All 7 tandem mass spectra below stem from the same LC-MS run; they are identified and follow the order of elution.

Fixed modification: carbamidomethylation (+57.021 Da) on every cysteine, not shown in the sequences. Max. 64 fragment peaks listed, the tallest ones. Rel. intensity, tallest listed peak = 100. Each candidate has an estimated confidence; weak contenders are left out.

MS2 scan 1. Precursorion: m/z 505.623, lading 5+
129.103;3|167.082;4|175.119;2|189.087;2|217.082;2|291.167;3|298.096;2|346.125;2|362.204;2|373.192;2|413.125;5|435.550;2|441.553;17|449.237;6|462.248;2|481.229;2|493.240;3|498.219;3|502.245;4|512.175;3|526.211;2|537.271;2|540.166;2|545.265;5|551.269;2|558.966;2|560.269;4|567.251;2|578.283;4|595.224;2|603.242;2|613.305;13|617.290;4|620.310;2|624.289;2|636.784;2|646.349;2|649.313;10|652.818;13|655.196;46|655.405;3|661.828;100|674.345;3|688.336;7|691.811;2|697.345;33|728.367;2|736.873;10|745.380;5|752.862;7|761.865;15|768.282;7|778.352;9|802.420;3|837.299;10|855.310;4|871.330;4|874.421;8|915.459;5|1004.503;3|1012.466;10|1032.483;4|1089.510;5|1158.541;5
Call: EMCHDLSEEAPGRPHEAESAGSK, probability 0.99
Intensity explained: 73%; Order taken from the database: E1-S7, G12-R13, P14-H15, G21-K23
Fragment assignments: [(291.167, "y3"), (362.204, "y4"), (449.237, "y5"), (578.283, "y6"), (649.313, "y7"), (778.352, "y8"), (1012.466, "y10"), (613.305, "y12²⁺"), (661.828, "y13²⁺"), (441.553, "y13³⁺"), (697.345, "y14²⁺"), (761.865, "y15²⁺"), (551.269, "y16³⁺"), (129.103, "y1-H2O"), (560.269, "y6-H2O"), (498.219, "y10-NH3²⁺"), (652.818, "y13-H2O²⁺"), (688.336, "y14-H2O²⁺"), (752.862, "y15-H2O²⁺"), (540.166, "b4-H2O"), (655.196, "b5-H2O"), (768.282, "b6-H2O"), (855.310, "b7-H2O"), (189.087, "internal SE-CO"), (217.082, "internal SE"), (298.096, "internal CH"), (346.125, "internal SEE"), (413.125, "internal CHD"), (526.211, "internal CHDL")]

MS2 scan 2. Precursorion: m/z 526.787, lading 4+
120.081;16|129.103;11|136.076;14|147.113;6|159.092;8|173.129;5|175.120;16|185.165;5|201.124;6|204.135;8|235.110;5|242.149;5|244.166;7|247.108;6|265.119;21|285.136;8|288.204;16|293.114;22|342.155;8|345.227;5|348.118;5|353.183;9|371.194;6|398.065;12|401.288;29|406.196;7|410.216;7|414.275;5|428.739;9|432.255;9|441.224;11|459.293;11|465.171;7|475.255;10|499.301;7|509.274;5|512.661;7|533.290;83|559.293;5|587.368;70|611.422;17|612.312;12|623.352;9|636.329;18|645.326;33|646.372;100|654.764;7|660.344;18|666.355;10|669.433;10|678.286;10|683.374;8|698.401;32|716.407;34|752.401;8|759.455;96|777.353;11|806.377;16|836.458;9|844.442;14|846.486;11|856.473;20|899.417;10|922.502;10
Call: EGIALKPHQEEGVEWLLR, probability 0.90
Intensity explained: 29%; Order taken from the database: E1-A4, L5-H8, Q9-G12
Fragment assignments: [(175.120, "y1"), (288.204, "y2"), (401.288, "y3"), (587.368, "y4"), (716.407, "y5"), (371.194, "b4"), (846.486, "b8"), (645.326, "b12²⁺"), (698.401, "y5-H2O"), (353.183, "b4-H2O"), (636.329, "b12-H2O²⁺"), (242.149, "internal GIA"), (678.286, "internal PHQEEG"), (159.092, "imm W")]

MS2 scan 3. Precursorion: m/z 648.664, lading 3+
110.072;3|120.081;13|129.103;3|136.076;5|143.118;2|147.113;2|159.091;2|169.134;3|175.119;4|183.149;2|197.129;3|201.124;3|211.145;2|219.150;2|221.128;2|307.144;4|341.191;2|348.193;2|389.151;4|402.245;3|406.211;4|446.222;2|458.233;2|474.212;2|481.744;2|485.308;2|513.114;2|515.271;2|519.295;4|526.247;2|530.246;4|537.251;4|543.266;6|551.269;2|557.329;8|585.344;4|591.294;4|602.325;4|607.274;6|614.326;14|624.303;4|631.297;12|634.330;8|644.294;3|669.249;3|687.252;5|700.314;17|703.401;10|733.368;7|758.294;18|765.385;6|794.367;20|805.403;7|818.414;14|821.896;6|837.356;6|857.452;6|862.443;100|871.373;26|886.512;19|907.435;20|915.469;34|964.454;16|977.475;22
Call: TKHELWLELCDLVCK, probability 0.90
Intensity explained: 9%; Order taken from the database: T1-E8, L9-C10
Fragment assignments: [(147.113, "y1"), (307.144, "y2"), (406.211, "y3"), (519.295, "y4"), (634.330, "y5"), (907.435, "y7"), (129.103, "y1-H2O"), (110.072, "imm H"), (159.091, "imm W")]
Apparently also in the isolation window: VAFFPVLGNHDYHLDPYAQIDR (4+, m/z 647.58): y1 175.119, y5 602.325, y6 765.385, y7 862.443, y8 977.475

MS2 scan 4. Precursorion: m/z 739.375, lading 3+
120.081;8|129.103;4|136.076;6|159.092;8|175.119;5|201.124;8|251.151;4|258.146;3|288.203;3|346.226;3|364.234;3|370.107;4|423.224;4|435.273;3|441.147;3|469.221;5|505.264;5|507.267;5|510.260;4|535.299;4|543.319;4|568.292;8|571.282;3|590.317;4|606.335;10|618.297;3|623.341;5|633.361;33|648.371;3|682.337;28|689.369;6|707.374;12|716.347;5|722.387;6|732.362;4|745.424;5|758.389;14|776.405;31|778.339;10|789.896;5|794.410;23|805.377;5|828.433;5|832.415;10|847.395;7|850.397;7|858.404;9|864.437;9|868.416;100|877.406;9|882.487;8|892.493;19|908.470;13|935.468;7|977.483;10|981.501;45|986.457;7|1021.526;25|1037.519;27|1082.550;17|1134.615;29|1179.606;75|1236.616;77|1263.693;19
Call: HLIAGNTSWGPTLWNVYMR, probability 0.99
Intensity explained: 57%; Order taken from the database: H1-L2, G5-N6, T7-S8, Y17-M18
Fragment assignments: [(175.119, "y1"), (469.221, "y3"), (568.292, "y4"), (682.337, "y5"), (868.416, "y6"), (981.501, "y7"), (1082.550, "y8"), (1179.606, "y9"), (1236.616, "y10"), (618.297, "y16³⁺"), (251.151, "b2"), (364.234, "b3"), (435.273, "b4"), (606.335, "b6"), (794.410, "b8"), (1037.519, "b10"), (346.226, "b3-H2O"), (689.369, "b7-H2O"), (776.405, "b8-H2O"), (510.260, "b10-H2O²⁺"), (136.076, "imm Y"), (159.092, "imm W")]

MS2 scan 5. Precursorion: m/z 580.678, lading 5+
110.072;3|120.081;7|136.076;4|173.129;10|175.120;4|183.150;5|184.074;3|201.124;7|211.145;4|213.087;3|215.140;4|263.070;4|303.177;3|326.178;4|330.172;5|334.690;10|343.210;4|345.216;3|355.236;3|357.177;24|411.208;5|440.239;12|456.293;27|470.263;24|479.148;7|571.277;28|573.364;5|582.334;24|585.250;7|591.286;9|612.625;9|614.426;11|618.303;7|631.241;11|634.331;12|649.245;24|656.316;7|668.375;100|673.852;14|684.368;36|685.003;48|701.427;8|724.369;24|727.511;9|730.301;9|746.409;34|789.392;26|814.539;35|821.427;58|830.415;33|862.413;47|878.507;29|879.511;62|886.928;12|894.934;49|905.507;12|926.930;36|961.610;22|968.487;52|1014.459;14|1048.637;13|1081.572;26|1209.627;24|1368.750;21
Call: DM[+15.9949]TDLGVVSLEM[+15.9949]ETHQIFHLMHQR, probability 0.99
Intensity explained: 50%; Order taken from the database: D1-M2, T3-D4, L5-G6, S9-L10, M12-E13
Fragment assignments: [(175.120, "y1"), (303.177, "y2"), (440.239, "y3"), (571.277, "y4"), (684.368, "y5"), (821.427, "y6"), (411.208, "y6²⁺"), (968.487, "y7"), (1081.572, "y8"), (1209.627, "y9"), (673.852, "y10²⁺"), (724.369, "y11²⁺"), (862.413, "y13²⁺"), (926.930, "y14²⁺"), (618.303, "y14³⁺"), (685.003, "y16³⁺"), (263.070, "b2"), (479.148, "b4"), (649.245, "b6"), (830.415, "y13-CH4SO²⁺"), (894.934, "y14-CH4SO²⁺"), (585.250, "b6-CH4SO"), (631.241, "b6-H2O"), (730.301, "b7-H2O"), (173.129, "internal SL-CO"), (201.124, "internal SL"), (110.072, "imm H"), (120.081, "imm F")]
Apparently also in the isolation window: LDQLIYIPLPDLPAR (3+, m/z 579.67): y3 343.210, b3 357.177, y4 456.293, b4 470.263, y6 668.375, b6 746.409, y8 878.507

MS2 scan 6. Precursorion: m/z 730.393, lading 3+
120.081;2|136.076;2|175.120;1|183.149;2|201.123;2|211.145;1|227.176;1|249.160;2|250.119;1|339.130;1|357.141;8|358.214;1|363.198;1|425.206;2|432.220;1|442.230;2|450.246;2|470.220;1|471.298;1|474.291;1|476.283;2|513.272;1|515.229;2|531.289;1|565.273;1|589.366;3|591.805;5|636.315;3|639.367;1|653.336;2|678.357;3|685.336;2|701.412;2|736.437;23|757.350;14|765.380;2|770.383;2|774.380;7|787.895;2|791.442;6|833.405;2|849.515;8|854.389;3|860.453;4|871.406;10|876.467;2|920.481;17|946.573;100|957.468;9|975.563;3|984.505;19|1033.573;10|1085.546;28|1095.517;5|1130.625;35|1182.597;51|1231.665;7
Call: QIEAFNAPGSDIPIFLLSTR, probability 0.90
Intensity explained: 41%; Order taken from the database: Q1-A4, F5-A7, P8-I12, S18-T19
Fragment assignments: [(175.120, "y1"), (363.198, "y3"), (476.283, "y4"), (589.366, "y5"), (736.437, "y6"), (849.515, "y7"), (946.573, "y8"), (442.230, "b4"), (774.380, "b7"), (425.206, "b4-NH3"), (685.336, "b6-H2O"), (757.350, "b7-NH3"), (357.141, "internal PGSD"), (358.214, "internal PIF"), (471.298, "internal IPIF"), (120.081, "imm F")]

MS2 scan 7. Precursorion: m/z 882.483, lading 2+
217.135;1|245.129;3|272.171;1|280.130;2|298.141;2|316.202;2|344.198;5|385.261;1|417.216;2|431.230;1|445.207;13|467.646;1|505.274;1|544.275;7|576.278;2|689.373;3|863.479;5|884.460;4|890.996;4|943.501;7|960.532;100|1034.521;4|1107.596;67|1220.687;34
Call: [+42.0106]-ASPFVLFPPSFFLPR, probability 0.99
Intensity explained: 92%; Order taken from the database: A1-P3, P9-F12, P14-R15
Fragment assignments: [(272.171, "y2"), (385.261, "y3"), (863.479, "y7"), (960.532, "y8"), (1107.596, "y9"), (1220.687, "y10"), (298.141, "b3"), (445.207, "b4"), (544.275, "b5"), (943.501, "y8-NH3"), (280.130, "b3-H2O"), (417.216, "a4"), (217.135, "internal PF-CO"), (245.129, "internal PF"), (344.198, "internal PFV"), (431.230, "internal SPFV")]

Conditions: The study's record names Homo sapiens and Toxoplasma gondii RH. Experimental condition: strain: RH AP2XII-1 mAID / AP2XI-2 mAID; material: infected human foreskin fibroblast cells; genotype: AP2XII-1 and AP2XI-2 conditional double knockdown (auxin-inducible degron); treatment: indole-3-acetic acid (AP2 depletion); time: 48 h; medium: DMEM with 10% fetal bovine serum. Protease: trypsin. Spectra were acquired on Q Exactive HF.